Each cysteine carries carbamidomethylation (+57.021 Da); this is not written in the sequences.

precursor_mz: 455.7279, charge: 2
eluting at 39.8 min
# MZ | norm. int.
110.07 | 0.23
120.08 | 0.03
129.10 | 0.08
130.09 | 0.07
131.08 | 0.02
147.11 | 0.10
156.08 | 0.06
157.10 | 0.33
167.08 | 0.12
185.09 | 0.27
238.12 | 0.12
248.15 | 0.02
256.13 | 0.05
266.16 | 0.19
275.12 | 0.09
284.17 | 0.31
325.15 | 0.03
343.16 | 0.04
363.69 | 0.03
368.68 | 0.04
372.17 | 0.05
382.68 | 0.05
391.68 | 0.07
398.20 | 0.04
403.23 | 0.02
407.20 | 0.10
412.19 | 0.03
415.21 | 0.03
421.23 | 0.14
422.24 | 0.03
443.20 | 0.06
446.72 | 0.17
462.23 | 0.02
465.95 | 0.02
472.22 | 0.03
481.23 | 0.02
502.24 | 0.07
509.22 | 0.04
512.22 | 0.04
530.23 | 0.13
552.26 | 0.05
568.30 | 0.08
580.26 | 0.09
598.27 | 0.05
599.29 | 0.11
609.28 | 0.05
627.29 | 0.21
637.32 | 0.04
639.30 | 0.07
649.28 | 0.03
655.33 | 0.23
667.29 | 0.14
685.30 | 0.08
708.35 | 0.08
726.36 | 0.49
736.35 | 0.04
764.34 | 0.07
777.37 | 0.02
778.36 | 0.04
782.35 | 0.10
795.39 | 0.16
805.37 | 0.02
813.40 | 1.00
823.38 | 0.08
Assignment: PSASFHHK
Reliability: secure
PTMs: none; Precursor error: -4.9 ppm; Share of listed intensity explained: 79%; From protein: Protein chibby homolog 2 (CBY2, Q8NA61); Protein's organism: Homo sapiens; Residues the ladder does not order: none
What each peak is: 147.11 -> y1, 284.17 -> y2, 421.23 -> y3, 568.30 -> y4, 655.33 -> y5, 726.36 -> y6, 363.69 -> y6²⁺, 813.40 -> y7, 407.20 -> y7²⁺, 185.09 -> b2, 256.13 -> b3, 343.16 -> b4, 627.29 -> b6, 764.34 -> b7, 382.68 -> b7²⁺, 129.10 -> y1-H2O, 130.09 -> y1-NH3, 266.16 -> y2-H2O, 637.32 -> y5-H2O, 708.35 -> y6-H2O, 795.39 -> y7-H2O, 398.20 -> y7-H2O²⁺, 167.08 -> b2-H2O, 238.12 -> b3-H2O, 325.15 -> b4-H2O, 472.22 -> b5-H2O, 609.28 -> b6-H2O, 157.10 -> a2, 599.29 -> a6, 736.35 -> a7, 446.72 -> p-H2O²⁺, 275.12 -> internal-HH, 372.17 -> internal-SFH, 443.20 -> internal-ASFH, 509.22 -> internal-SFHH, 110.07 -> imm. H, 120.08 -> imm. F

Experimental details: Sampled organism(s): Homo sapiens. The experiment used HCD for fragmentation.